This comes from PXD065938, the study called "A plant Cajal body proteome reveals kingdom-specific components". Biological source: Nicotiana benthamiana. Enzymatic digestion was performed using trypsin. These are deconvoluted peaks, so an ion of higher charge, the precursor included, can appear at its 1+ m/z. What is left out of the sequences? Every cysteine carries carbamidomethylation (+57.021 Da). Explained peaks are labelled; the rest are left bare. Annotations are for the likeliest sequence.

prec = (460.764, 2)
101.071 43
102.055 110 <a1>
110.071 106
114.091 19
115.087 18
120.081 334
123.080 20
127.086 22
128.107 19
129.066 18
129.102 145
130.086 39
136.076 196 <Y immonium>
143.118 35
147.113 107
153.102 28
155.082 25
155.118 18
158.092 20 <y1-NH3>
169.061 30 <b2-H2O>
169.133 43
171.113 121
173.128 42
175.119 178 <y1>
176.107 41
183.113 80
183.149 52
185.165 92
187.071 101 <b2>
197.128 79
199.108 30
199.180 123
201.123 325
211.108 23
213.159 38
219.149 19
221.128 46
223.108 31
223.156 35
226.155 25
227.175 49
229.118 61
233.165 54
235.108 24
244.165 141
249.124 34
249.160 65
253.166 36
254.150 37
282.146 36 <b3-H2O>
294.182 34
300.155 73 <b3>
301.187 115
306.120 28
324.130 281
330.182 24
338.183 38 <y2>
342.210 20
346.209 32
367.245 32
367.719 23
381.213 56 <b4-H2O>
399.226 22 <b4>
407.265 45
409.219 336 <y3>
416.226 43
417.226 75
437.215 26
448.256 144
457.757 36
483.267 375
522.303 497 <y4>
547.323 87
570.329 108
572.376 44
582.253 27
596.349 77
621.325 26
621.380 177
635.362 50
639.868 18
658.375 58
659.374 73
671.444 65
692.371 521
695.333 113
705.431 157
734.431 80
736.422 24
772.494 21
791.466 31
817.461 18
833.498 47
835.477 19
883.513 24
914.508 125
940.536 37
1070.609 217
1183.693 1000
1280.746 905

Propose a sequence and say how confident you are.
EGLVIAYR
Probability correct: 0.99
Could also be: nothing close

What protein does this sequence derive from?
Coilin isoform X1 (LOC104236869, A0A1U7XEA1, Nicotiana sylvestris), residues 624 to 631; number of other genes with the same peptide: 4.

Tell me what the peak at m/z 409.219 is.
The ion at m/z 409.219 is y3, corresponding to the last 3 residues (AYR), charge 1+.

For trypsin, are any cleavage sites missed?
No site was missed.